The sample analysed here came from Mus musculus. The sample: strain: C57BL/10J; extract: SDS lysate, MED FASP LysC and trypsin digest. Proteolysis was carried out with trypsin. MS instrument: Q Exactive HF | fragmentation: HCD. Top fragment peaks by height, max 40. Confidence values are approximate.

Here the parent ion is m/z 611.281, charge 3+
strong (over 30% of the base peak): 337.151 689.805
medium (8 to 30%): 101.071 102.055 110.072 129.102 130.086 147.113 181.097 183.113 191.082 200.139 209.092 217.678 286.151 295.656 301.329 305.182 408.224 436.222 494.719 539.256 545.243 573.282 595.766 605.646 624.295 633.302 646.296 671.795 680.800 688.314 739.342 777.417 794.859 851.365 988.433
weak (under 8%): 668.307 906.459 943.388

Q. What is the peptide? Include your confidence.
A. EPQVSTTTHYN(deam)HMGTK
Certainty: very high

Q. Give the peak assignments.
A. 147.113 is y1 +K; 305.182 is y3 +GT; 436.222 is y4 +M; 573.282 is y5 +H; 688.314 is y6 +N(deam); 851.365 is y7 +Y; 988.433 is y8 +H; 494.719 is y8²⁺; 545.243 is y9²⁺ +T; 595.766 is y10²⁺ +T; 646.296 is y11²⁺ +T; 689.805 is y12²⁺ +S; 739.342 is y13²⁺ +V; 129.102 is y1-H2O; 130.086 is y1-NH3; 680.800 is y12-H2O²⁺; 794.859 is y14-NH3²⁺; 209.092 is b2-H2O; 337.151 is b3-H2O; 624.295 is b6-H2O; 102.055 is a1; 101.071 is Q immonium; 110.072 is H immonium

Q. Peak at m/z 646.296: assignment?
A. m/z: 646.296 | Ion: y11²⁺ | Description: the last 11 residues (TTTHYNHMGTK), charge 2+

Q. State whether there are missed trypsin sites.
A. No missed cleavages.

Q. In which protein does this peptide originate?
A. Receptor-type tyrosine-protein phosphatase zeta (Ptprz1, B9EKR1), residues 458 to 473.

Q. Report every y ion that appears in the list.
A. y1, y3, y4, y5, y6, y7, y8, y9, y10, y11, y12 and y13.